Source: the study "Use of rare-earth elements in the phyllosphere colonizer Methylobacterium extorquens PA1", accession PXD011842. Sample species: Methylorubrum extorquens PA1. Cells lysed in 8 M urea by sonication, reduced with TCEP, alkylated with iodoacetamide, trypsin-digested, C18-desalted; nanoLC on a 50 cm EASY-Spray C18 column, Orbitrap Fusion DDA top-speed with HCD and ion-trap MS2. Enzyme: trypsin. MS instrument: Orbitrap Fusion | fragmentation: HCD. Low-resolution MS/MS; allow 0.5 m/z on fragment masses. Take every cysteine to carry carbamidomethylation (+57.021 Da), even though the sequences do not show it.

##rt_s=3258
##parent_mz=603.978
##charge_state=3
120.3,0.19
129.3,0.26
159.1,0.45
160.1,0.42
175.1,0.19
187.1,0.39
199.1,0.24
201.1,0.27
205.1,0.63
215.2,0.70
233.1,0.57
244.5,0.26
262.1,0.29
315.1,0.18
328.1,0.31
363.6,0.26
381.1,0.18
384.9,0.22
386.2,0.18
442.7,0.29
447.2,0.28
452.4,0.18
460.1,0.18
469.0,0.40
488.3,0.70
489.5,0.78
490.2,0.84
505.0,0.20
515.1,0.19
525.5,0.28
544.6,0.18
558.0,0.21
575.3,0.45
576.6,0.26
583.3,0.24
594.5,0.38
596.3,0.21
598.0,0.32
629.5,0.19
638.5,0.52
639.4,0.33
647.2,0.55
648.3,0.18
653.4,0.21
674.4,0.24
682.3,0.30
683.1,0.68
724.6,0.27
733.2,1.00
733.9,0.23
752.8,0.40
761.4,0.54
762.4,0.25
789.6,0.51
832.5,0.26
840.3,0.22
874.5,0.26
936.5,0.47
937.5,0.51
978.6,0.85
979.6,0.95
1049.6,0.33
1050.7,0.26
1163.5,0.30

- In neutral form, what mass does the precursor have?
  The calculation (m/z − 1.00728) × 3 returns 1808.912 Da.

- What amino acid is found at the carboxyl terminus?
  R, that is, arginine.

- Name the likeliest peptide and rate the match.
  MTLTAENAPLEHVVER 0.99

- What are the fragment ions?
  175.1 = y1 | 205.1 = a2 | 215.2 = b2-H2O | 233.1 = b2 | 384.9 = y6++ | 386.2 = y3-NH3 | 447.2 = b4 | 490.2 = y8++ | 525.5 = y9++ | 598.0 = prec-H2O+++ | 639.4 = y5 | 647.2 = y11++ | 682.3 = y12++ | 733.2 = y13++ | 761.4 = b7 | 762.4 = b7 iso1 | 789.6 = y14++ | 832.5 = b8 | 840.3 = y15++ | 978.6 = y8 | 1049.6 = y9 | 1050.7 = y9 iso1 | 1163.5 = y10

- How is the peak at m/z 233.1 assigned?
  That peak, m/z 233.1, is b2: the first 2 residues (MT), charge 1+.